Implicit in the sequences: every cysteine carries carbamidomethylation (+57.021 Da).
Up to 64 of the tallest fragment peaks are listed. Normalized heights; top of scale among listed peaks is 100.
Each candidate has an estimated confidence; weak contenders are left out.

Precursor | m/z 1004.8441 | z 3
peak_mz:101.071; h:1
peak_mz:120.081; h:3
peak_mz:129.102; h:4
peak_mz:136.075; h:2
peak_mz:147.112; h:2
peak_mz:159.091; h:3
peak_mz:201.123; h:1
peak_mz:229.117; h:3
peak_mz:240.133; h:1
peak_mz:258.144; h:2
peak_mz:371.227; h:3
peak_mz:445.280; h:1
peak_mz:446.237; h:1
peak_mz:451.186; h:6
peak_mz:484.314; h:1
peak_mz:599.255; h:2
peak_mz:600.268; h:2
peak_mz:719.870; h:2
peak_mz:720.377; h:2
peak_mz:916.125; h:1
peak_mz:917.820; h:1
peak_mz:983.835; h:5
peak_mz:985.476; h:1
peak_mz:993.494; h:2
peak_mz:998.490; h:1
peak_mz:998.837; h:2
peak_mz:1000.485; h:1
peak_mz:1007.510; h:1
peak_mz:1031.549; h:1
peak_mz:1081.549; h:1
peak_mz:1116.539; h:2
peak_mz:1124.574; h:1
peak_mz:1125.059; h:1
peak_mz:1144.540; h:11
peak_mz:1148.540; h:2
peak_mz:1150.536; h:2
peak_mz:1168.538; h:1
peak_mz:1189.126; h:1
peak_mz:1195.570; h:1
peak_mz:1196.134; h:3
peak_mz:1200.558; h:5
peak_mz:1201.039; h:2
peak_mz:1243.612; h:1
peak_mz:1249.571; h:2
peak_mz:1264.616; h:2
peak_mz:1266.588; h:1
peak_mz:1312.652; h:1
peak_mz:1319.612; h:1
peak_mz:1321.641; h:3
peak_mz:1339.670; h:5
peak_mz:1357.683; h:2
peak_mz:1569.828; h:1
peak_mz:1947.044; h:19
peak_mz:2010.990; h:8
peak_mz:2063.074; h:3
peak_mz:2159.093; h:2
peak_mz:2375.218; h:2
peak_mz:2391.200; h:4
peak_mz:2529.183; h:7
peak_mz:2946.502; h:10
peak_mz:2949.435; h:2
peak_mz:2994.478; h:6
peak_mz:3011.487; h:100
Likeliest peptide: FQNAPRETLAQTVLAEVPTQM(+15.99)VSYFR (confidence 60%)
Ion assignments:
* 101.071 = Q immonium
* 120.081 = F immonium
* 136.075 = Y immonium
* 719.870 = b13-H2O 2+
* 720.377 = b13-NH3 2+
* 998.837 = precursor-H2O 3+
* 1144.540 = y9
* 1243.612 = y10
* 1339.670 = b12-H2O
* 1357.683 = b12
* 1569.828 = b14

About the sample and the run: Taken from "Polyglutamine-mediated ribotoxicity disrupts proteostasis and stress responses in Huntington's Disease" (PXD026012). Species in the dataset: Homo sapiens and Mus musculus. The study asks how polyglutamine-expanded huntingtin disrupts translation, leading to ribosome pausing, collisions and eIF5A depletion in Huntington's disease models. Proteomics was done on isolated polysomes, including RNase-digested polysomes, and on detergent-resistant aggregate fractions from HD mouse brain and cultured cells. Sample details: method: HCD, Orbitrap MS/MS peak list (MaxQuant). Enzyme: trypsin. Fragments with a clear isotope pattern were recalculated as singly charged ions.